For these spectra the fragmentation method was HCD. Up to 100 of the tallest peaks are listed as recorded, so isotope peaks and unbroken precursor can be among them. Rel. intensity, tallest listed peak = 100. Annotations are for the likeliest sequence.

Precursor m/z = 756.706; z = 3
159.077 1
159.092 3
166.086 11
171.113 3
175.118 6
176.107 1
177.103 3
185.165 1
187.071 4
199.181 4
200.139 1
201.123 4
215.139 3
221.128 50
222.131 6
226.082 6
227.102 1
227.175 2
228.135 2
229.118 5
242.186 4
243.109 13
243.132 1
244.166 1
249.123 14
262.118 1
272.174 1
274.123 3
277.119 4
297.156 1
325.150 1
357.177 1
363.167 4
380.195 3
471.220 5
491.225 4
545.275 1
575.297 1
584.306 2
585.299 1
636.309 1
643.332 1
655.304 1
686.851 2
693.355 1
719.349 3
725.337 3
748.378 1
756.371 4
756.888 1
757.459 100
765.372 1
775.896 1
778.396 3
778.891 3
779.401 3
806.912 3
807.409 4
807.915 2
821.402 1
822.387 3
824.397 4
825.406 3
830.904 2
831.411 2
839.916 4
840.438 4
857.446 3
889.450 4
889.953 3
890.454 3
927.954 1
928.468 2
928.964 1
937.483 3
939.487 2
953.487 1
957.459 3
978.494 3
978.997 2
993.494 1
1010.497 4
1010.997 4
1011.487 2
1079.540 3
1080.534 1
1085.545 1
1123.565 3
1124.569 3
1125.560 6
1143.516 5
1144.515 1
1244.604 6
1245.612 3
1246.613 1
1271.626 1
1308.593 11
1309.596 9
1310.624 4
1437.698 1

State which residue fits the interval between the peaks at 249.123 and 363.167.
Spacing 114.044 -> asparagine (N), residue mass 114.043.

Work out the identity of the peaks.
y1 +F 166.086, y6 765.372, y7 +G 822.387, y11 1308.593, y14++ +EIK 839.916, y15++ +V 889.450, y16++ +Q 953.487, y17++ +N 1010.497, b2 +TF 249.123, b3 +N 363.167, b4 +Q 491.225, b6 +VE 719.349, y2-H2O 277.119, y11-CH4SO 1244.604, y14-CH4SO++ 807.915, y14-H2O++ 830.904, y15-CH4SO++ 857.446, b10-NH3++ 585.299, b17-H2O++ 978.494, a2 221.128, internal GE-CO 159.077, internal IG 171.113, internal GE 187.071, internal QV-CO 200.139, internal VE-CO 201.123, internal EI-CO 215.139, internal PE 227.102, internal QV 228.135, internal VE 229.118, internal IK 242.186, internal NQ 243.109, internal EI 243.132, internal FN 262.118, internal QVE 357.177, internal NQVE 471.220, a2 isotope 222.131, y14-H2O++ isotope 831.411, y15++ isotope 889.953, y15++ 2nd isotope 890.454, b17-H2O++ isotope 978.997, y17++ isotope 1010.997, y11-CH4SO isotope 1245.612, y11-CH4SO 2nd isotope 1246.613, y11 isotope 1309.596

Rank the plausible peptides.
TFNQVEIKPEM[+15.9949]IGHYLGEF
P(correct): 99%
Runners-up: none found

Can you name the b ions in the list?
b2, b3, b4 and b6.

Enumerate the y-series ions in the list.
y1, y6, y7, y11, y14, y15, y16 and y17.

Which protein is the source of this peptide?
Small ribosomal subunit protein uS19 (RPS15, P62841), residues 101 to 119.

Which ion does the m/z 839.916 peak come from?
mz=839.916; ion=y14++; description=the last 14 residues (EIKPEMIGHYLGEF), charge 2+